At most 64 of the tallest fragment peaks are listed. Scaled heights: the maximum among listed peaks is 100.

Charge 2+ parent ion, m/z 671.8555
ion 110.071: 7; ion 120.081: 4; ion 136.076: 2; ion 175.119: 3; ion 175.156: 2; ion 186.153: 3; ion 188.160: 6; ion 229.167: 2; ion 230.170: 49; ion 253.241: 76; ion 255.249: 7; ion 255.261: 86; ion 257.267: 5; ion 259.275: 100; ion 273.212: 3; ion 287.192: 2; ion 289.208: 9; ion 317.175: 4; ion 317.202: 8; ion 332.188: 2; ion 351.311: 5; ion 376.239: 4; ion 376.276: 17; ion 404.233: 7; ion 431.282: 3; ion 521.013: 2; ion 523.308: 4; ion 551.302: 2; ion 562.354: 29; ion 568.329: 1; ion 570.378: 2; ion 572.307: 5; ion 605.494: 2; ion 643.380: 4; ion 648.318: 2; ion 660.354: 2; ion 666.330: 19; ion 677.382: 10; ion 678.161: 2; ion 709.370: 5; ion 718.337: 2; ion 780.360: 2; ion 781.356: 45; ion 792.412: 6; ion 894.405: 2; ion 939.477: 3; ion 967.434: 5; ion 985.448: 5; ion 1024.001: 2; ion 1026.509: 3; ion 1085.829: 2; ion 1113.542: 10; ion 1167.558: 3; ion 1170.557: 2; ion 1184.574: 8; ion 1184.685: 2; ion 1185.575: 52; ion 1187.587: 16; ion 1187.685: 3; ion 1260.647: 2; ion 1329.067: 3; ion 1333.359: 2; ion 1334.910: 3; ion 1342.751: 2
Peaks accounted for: y1 at 376.276, y2 at 562.354, y3 at 677.382, y4 at 792.412, y5 at 939.477, y6 at 1026.509, b1 at 317.202, b2 at 404.233, b3 at 551.302, b4 at 666.330, b5 at 781.356, b6 at 967.434, y3-NH3 at 660.354, b4-H2O at 648.318, a1 at 289.208, a2 at 376.239, a3 at 523.308, imm(F) at 120.081, tag ion at 230.170
Hits:
1. [TMT6plex]-SSFDDWK[TMT6plex] (confidence 0.99)
Modified residues: a TMT 6/10/11-plex tag on the N-terminus and a TMT 6/10/11-plex tag on K7
Theoretical neutral mass: 1341.6971 Da
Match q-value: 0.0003
Order not fixed by the main ion series: none

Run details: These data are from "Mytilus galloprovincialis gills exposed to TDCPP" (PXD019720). Species: Mytilus galloprovincialis. Protein cleavage by trypsin. For these measurements the instrument was LTQ Orbitrap Elite.